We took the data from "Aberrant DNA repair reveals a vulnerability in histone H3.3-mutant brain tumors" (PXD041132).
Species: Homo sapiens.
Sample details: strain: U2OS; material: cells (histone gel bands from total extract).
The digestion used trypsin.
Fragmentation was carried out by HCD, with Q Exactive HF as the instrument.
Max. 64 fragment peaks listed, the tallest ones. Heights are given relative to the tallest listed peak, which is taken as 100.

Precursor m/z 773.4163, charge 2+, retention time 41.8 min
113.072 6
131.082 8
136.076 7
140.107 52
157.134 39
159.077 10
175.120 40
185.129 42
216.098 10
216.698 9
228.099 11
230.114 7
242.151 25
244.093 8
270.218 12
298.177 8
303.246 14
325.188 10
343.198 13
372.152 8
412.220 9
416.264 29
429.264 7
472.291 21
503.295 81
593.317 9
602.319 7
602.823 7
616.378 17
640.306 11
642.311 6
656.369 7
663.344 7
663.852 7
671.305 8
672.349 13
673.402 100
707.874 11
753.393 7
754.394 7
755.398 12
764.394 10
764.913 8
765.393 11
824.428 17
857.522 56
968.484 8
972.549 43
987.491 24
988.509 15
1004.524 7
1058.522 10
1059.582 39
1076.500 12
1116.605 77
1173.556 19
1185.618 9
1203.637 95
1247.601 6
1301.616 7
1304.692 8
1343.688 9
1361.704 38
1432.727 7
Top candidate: LAGTSGSDK[+56.0262]GLSGK[+56.0262]R
Certainty: good, 90%
Could also be: none close
Mods: propionylation on K9 and propionylation on K14; Chemical formula: C64H112N20O24; Intensity explained: 69%; Protein match: Thymocyte nuclear protein 1 (THYN1, Q9P016); Residues: 8-22; Protein's organism: Homo sapiens; Order not shown by the fragments: L1-A2, G13-K14
Labelled peaks:
- 175.120: y1
- 416.264: y3
- 503.295: y4
- 616.378: y5
- 673.402: y6
- 857.522: y7
- 429.264: y7²⁺
- 972.549: y8
- 1059.582: y9
- 1116.605: y10
- 1203.637: y11
- 602.319: y11²⁺
- 1304.692: y12
- 1361.704: y13
- 185.129: b2
- 242.151: b3
- 343.198: b4
- 656.369: y6-NH3
- 1185.618: y11-H2O
- 593.317: y11-H2O²⁺
- 1343.688: y13-H2O
- 672.349: y13-H2O²⁺
- 707.874: y14-H2O²⁺
- 325.188: b4-H2O
- 412.220: b5-H2O
- 671.305: b8-H2O
- 157.134: a2
- 131.082: internal GT-CO
- 159.077: internal GT
- 230.114: internal AGT
- 602.823: y11²⁺+i